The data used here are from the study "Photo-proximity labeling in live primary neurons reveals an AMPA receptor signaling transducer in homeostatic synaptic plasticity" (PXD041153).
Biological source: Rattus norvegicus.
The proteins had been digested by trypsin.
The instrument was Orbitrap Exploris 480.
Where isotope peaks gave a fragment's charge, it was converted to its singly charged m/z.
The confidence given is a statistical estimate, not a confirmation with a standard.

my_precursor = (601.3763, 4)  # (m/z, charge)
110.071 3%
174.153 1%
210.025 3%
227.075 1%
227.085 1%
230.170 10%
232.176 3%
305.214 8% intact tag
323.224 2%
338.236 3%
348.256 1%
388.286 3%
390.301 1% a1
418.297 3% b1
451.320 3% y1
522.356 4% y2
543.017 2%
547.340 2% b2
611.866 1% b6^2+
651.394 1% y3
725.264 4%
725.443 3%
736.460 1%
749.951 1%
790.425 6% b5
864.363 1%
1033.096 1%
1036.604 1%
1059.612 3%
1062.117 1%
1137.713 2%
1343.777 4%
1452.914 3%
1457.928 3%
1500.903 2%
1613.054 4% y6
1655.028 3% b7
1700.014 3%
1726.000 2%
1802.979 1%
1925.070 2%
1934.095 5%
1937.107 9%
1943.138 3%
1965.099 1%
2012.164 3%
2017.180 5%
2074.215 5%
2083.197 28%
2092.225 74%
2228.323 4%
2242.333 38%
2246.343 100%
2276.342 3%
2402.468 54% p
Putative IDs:
* [+304.2071]-LEAGDK[+304.2071]K[+304.2071]PEAK[+304.2071], probability 90%
Modifications: a TMTpro tag on the N-terminus, a TMTpro tag on K6, a TMTpro tag on K7 and a TMTpro tag on K11
Molecular formula: C83[13C]28H188N18[15N]8O30
Calculated mass: 2401.4687 Da
Mass error: +3.1 ppm
Share of listed intensity explained: 21%
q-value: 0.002
Protein match: NADH dehydrogenase [ubiquinone] iron-sulfur protein 3, mitochondrial (Ndufs3, D3ZG43)
Measured neutral mass: 2401.476 Da